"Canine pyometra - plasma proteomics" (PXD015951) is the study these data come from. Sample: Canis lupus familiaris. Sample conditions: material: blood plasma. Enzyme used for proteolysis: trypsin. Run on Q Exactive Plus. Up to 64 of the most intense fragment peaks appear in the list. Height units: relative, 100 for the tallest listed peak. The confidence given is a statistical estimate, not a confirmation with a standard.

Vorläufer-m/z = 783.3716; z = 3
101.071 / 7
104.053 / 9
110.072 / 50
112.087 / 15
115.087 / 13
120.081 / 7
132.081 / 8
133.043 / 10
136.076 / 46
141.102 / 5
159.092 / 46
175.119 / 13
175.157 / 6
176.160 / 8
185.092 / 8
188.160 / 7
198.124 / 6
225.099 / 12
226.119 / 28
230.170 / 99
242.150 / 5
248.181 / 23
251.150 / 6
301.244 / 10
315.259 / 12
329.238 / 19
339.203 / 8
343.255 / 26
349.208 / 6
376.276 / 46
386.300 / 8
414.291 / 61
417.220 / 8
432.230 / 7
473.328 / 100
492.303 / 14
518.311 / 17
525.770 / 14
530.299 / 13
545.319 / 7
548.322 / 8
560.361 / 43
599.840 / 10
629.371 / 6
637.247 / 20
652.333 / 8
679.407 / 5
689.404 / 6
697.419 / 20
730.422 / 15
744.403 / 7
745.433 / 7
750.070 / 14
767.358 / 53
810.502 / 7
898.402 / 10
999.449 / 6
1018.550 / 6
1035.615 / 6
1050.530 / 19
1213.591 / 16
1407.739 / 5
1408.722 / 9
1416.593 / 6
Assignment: [TMT6plex]-VYC[Carbamidomethyl]DMTTDSGGW[Oxidation]TVIQNR, 85%; or [TMT6plex]-VYC[Carbamidomethyl]DM[Oxidation]TTDSGGWTVIQNR, 10%
Too few site-determining ions to place the modification firmly.
Formula: C96[13C]4H155N26[15N]O34S2; Calculated monoisotopic mass: 2347.0776 Da; Precursor error: +6.6 ppm; Explained intensity: 37%; Backbone bonds with an ion: 12 of 17
Ions assigned (best match): y1 = 175.119 | y3 = 417.220 | y4 = 530.299 | y5 = 629.371 | y6 = 730.422 | b1 = 329.238 | b2 = 492.303 | b3 = 652.333 | b4 = 767.358 | b5 = 898.402 | b6 = 999.449 | b11 = 1416.593 | a1 = 301.244 | immonium Q = 101.071 | immonium M = 104.053 | immonium R-NH3 = 112.087 | immonium C(cam) = 133.043 | immonium Y = 136.076 | immonium W = 159.092 | tag ion = 230.170